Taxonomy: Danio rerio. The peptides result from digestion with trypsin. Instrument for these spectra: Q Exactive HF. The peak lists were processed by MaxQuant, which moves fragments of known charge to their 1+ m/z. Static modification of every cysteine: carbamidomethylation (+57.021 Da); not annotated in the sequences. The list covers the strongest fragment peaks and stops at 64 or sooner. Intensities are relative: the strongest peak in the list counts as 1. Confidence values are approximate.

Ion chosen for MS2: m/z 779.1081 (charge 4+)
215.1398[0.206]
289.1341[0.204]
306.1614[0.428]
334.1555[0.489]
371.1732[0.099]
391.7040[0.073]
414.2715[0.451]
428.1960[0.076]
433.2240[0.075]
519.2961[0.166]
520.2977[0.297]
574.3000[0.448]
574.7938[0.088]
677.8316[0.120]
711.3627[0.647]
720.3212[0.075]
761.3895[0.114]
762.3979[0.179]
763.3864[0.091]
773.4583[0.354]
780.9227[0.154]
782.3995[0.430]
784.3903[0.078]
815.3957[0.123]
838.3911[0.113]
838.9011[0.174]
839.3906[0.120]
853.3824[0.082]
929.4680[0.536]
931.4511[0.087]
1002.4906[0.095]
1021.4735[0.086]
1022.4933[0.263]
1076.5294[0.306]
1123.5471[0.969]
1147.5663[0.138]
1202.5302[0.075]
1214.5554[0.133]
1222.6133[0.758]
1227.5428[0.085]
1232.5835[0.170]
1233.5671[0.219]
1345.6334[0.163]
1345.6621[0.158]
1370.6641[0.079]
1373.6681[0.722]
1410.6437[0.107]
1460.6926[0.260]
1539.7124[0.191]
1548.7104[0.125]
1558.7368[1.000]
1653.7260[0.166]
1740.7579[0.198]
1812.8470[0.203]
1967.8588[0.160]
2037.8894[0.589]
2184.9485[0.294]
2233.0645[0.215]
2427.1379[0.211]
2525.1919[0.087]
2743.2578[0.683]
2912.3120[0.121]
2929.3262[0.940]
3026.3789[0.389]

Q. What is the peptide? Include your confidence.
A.
- SPWGCVGHGSLYHSQSPEAFFAHCPGLK (confident)

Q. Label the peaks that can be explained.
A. 371.1732 [b3], 391.7040 [y7++], 414.2715 [y4], 428.1960 [b4], 574.3000 [y5], 711.3627 [y6], 782.3995 [y7], 838.3911 [y15++], 929.4680 [y8], 1076.5294 [y9], 1147.5663 [y10], 1373.6681 [y12], 1460.6926 [y13], 1653.7260 [b15], 1740.7579 [b16], 1812.8470 [y16], 2037.8894 [b19], 2184.9485 [b20], 2233.0645 [y20], 2427.1379 [y22], 2743.2578 [y25], 2912.3120 [y26-NH3], 2929.3262 [y26], 3026.3789 [y27]

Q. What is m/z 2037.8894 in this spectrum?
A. You are looking at b19 at m/z 2037.8894, which corresponds to the first 19 residues (SPWGCVGHGSLYHSQSPEA), charge 1+.